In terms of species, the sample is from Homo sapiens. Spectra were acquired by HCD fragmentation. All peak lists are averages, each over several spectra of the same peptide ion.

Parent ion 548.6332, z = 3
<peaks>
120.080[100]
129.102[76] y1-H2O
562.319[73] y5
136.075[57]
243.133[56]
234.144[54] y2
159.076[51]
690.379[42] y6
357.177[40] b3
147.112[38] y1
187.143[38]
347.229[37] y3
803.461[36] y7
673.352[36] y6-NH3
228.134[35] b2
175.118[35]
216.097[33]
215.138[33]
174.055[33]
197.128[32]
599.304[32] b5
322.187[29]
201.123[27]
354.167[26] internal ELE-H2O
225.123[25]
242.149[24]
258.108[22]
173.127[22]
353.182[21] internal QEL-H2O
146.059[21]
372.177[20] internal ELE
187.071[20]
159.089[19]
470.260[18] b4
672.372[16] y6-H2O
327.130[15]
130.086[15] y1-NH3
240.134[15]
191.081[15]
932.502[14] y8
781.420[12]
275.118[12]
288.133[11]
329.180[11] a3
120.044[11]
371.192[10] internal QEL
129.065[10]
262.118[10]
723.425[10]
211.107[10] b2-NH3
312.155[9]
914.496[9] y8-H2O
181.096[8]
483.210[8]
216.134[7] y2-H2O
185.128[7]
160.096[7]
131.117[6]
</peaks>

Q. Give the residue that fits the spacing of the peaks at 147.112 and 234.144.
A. A difference of 87.032 is observed; it matches serine (S), residue mass 87.032.

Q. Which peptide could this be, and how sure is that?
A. VQELEIELQSQLSK
Confidence in the match: 0.99
Other candidates: none